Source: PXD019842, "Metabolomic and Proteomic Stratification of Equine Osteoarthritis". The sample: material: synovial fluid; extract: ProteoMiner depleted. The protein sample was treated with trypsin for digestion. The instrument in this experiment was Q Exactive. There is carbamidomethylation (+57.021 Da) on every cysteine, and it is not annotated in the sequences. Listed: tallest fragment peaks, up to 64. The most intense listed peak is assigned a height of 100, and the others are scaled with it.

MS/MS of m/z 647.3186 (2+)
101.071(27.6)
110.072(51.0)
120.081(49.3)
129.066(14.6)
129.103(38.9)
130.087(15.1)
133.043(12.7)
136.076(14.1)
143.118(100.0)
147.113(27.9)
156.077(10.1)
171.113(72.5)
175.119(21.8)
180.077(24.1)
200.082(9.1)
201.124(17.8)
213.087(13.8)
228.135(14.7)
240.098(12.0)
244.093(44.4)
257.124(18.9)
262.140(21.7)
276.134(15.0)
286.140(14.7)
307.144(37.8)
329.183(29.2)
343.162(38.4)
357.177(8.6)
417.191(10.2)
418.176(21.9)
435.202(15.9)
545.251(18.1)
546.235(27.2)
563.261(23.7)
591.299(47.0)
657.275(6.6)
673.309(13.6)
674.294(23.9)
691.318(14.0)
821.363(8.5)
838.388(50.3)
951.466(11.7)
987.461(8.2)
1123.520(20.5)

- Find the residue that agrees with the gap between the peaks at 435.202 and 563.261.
  A difference of 128.059 is observed; it matches glutamine (Q), residue mass 128.059.

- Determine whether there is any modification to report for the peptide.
  No reportable modification.

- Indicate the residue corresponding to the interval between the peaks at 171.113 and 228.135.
  It works out to 57.022, which fits glycine (G) (residue mass 57.021).

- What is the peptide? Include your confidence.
  VAGDIFQQQCK
Estimated confidence: 99%

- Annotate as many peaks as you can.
  imm Q: 101.071
imm F: 120.081
int(AG): 129.066
y1-H2O: 129.103
y1-NH3: 130.087
imm C(cam): 133.043
a2: 143.118
y1: 147.113
b2: 171.113
b3: 228.135
int(AGD): 244.093
int(QQ): 257.124
int(FQ): 276.134
int(GDI): 286.140
y2: 307.144
b4: 343.162
int(AGDI): 357.177
y3-H2O: 417.191
y3-NH3: 418.176
y3: 435.202
y4-H2O: 545.251
y4-NH3: 546.235
y4: 563.261
y5-NH3: 674.294
y5: 691.318
y6-NH3: 821.363
y6: 838.388
y7: 951.466
y9: 1123.520